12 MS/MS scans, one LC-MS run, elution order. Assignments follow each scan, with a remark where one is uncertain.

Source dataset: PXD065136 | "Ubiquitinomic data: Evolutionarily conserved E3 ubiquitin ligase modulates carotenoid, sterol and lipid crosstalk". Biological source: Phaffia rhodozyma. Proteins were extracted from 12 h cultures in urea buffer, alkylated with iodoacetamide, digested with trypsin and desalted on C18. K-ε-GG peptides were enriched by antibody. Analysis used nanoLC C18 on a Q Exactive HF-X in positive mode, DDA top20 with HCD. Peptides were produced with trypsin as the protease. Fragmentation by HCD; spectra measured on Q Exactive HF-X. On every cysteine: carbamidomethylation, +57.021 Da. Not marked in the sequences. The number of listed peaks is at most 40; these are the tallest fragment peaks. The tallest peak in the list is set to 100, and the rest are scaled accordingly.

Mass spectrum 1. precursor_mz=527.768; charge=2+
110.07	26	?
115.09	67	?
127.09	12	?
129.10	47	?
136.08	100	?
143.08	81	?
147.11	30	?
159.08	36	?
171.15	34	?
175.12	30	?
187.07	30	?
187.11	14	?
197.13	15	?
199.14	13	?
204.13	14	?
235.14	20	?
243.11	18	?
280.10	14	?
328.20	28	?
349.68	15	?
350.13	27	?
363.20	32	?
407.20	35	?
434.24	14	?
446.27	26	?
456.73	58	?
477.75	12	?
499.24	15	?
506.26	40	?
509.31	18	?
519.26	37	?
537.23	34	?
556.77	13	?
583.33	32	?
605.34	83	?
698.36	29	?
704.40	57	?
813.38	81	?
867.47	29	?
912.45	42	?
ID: no peptide assigned

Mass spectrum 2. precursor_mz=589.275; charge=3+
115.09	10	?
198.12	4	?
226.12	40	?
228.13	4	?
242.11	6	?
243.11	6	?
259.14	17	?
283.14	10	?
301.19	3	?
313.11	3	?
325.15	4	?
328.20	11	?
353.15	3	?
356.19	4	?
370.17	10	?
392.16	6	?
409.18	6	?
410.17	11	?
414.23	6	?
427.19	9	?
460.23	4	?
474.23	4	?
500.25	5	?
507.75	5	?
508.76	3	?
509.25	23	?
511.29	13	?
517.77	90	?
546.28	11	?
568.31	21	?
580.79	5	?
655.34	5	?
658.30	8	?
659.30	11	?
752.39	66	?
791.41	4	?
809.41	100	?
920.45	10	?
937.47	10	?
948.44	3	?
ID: unknown

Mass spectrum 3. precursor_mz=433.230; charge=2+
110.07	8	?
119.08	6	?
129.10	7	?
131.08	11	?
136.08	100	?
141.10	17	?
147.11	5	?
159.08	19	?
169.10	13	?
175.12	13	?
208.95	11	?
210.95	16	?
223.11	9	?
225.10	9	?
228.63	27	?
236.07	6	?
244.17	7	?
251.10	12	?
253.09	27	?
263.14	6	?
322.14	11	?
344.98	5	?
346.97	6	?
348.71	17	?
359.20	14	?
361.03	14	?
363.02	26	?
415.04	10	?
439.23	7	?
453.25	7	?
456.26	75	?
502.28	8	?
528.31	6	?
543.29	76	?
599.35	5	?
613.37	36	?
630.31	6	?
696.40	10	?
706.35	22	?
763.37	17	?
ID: unassigned

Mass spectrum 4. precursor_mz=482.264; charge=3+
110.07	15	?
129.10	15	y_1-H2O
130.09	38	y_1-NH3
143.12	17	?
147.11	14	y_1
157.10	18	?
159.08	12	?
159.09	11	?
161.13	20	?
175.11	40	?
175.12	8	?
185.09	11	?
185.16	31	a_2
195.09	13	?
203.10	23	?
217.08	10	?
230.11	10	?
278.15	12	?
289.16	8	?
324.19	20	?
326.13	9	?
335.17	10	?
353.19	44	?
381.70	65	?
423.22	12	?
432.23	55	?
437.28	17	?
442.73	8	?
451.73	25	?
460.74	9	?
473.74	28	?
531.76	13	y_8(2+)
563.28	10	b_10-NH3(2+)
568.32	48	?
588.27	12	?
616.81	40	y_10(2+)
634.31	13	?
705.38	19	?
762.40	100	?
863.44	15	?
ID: VIGIDSGEEK(gg)RK (confidence 60%); alternatively something else (confidence 40%)

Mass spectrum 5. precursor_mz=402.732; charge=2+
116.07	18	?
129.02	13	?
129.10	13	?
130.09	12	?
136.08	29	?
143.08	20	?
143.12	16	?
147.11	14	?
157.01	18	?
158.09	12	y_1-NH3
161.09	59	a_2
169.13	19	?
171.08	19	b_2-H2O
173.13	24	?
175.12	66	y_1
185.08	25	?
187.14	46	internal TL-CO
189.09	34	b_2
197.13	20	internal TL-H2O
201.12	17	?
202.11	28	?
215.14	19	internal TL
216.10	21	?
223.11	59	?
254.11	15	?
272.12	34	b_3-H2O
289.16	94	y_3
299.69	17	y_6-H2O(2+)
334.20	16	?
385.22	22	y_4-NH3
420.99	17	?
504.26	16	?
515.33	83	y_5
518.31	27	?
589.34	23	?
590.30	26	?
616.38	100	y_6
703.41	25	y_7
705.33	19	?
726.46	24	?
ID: TSTLLGGR (confidence 75%); alternatively TSTNLLR (confidence 5%); alternatively something else (confidence 20%)
Different peptides fit this precursor.

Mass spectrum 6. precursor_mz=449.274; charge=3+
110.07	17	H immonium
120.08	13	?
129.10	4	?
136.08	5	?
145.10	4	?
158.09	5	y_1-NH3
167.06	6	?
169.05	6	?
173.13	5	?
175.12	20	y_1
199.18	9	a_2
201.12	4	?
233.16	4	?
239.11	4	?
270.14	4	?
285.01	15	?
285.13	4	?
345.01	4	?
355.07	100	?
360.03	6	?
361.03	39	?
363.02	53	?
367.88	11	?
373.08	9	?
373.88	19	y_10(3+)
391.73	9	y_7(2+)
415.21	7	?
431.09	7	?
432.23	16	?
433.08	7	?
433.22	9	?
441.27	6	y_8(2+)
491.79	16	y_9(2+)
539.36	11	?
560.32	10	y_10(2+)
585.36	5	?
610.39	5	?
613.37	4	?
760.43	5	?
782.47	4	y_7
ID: IIHTVPSLRPGR (confidence 90%)
Elemental formula: C60H104N20O15
Protein: stearoyl-CoA 9-desaturase (A0A0F7SQH3)

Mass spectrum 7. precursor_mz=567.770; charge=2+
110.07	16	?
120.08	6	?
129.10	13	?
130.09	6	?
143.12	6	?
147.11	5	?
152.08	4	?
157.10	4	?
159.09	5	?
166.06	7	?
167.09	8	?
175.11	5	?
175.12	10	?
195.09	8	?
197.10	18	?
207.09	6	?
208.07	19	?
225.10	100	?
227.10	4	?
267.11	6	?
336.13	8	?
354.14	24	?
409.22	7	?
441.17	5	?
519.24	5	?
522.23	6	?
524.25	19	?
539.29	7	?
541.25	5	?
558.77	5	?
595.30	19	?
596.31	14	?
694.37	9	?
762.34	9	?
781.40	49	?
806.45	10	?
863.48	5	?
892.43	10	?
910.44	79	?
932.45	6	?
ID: none found

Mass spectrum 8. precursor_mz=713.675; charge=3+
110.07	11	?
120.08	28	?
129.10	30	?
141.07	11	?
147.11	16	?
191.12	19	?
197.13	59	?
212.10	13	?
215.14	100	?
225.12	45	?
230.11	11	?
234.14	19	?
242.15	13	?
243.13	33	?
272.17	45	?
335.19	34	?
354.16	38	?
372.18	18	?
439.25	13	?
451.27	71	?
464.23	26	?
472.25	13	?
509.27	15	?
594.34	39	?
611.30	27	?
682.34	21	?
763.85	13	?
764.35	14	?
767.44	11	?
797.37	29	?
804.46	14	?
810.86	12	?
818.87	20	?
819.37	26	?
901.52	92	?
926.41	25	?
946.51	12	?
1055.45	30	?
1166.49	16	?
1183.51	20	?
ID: unidentified

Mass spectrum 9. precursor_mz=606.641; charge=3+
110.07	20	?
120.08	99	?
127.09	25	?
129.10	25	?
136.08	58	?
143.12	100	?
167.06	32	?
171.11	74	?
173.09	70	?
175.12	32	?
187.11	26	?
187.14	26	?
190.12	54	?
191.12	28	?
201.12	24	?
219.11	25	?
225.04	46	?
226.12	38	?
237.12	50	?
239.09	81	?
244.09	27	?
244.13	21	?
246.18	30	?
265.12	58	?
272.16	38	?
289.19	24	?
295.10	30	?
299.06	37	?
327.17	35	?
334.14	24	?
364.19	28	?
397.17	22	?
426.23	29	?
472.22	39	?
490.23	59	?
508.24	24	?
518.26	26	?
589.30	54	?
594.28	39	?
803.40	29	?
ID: no peptide assigned

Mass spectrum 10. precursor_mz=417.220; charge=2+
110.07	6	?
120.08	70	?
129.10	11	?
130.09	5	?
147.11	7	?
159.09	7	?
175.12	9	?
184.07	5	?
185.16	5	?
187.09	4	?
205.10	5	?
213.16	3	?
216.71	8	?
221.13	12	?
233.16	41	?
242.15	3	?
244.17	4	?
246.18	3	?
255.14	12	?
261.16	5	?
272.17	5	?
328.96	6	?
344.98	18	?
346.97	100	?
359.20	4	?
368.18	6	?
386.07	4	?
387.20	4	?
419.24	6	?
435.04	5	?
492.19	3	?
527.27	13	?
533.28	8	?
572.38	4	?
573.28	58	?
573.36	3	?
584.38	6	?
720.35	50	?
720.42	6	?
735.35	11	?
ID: unknown

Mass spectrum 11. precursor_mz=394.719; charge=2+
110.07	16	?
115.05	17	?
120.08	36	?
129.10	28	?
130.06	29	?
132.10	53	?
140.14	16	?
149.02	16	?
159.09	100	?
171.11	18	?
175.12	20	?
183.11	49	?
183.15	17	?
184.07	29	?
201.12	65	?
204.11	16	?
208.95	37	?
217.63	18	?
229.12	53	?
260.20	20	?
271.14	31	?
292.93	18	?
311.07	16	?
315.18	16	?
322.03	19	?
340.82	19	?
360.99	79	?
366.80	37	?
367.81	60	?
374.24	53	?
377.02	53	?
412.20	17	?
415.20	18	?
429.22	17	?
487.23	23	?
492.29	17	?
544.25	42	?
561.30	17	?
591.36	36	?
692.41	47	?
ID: no confident match

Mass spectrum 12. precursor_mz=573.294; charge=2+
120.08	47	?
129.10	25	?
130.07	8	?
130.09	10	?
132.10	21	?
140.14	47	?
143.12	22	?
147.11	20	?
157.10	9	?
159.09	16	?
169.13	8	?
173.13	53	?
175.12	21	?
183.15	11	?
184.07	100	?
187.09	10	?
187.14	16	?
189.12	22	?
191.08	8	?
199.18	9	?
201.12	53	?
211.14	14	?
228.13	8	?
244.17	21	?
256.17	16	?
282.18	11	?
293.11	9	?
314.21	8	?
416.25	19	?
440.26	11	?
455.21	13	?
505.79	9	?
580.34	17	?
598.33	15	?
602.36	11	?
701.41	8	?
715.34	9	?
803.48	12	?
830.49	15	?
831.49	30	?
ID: unidentified